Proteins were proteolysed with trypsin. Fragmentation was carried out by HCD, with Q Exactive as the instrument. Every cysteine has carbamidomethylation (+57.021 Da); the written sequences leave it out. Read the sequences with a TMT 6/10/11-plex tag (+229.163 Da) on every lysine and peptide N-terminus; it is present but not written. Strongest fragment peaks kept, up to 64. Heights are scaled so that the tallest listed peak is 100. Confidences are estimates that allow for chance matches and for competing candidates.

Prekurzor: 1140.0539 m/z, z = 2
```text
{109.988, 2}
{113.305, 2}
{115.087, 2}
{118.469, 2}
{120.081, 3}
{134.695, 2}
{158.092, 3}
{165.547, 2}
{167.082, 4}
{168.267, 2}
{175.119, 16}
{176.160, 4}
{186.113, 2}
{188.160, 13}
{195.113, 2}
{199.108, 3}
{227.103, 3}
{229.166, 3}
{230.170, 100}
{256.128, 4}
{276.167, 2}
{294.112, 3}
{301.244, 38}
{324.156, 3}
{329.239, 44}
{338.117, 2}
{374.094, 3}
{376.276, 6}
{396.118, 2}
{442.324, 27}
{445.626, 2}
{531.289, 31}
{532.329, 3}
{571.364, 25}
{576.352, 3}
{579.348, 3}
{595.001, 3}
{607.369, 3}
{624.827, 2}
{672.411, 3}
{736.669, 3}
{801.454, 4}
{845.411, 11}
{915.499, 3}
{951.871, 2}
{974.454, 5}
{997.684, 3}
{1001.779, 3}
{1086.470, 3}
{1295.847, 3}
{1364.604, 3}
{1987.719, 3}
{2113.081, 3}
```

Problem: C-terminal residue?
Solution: Arginine, R.

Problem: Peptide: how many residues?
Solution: Residues: 18.

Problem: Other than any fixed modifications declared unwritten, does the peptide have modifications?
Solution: None.

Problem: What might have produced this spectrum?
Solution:
#1 VLETENNFEEGQEPSATR [99%]

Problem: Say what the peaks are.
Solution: 175.119 -> y1; 276.167 -> y2; 531.289 -> y5; 845.411 -> y8; 974.454 -> y9; 1364.604 -> y12; 329.239 -> b1; 442.324 -> b2; 571.364 -> b3; 672.411 -> b4; 801.454 -> b5; 915.499 -> b6; 158.092 -> y1-NH3; 1086.470 -> y10-NH3; 301.244 -> a1; 199.108 -> int EP-CO; 227.103 -> int EP; 256.128 -> int PSA; 120.081 -> imm. F; 230.170 -> cleaved tag

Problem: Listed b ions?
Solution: b1, b2, b3, b4, b5 and b6.